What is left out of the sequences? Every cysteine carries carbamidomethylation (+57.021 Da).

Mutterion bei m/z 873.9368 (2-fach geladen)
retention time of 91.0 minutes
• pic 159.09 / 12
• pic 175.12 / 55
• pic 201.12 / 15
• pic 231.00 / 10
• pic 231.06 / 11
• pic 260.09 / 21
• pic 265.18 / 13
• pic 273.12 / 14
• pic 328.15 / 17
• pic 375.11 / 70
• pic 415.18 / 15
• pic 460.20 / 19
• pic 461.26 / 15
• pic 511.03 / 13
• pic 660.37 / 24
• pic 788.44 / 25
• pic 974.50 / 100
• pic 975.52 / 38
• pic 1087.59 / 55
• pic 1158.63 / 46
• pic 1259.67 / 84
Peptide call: SGDDITALWQSLGIDR [99%]
Mods: none
Formula: C75H119N21O27
Precursor error: +0.4 ppm
Bond coverage: 8 of 15
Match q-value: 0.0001
Taxon: Madurella mycetomatis
Observed mass: 1745.859 Da
Peak labels: 159.09 = imm. W | 175.12 = y1 | 201.12 = SL internal | 231.06 = DD internal | 260.09 = b3 | 273.12 = y2-NH3 | 375.11 = b4 | 660.37 = y6 | 974.50 = y8 | 1087.59 = y9 | 1158.63 = y10 | 1259.67 = y11

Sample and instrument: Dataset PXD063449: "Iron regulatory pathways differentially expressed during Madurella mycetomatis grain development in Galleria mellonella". Sample organism: Madurella mycetomatis. Sample conditions: strain: MM55; material: mycelia; treatment: iron limitation; time: 7 days; medium: iron-deplete yeast nitrogen base with glucose and glutamine, pH 6.5; extract: SDS lysate, FASP tryptic digest. Protein digestion was performed with trypsin. The mass spectrometer used was Q Exactive, with HCD as the fragmentation method.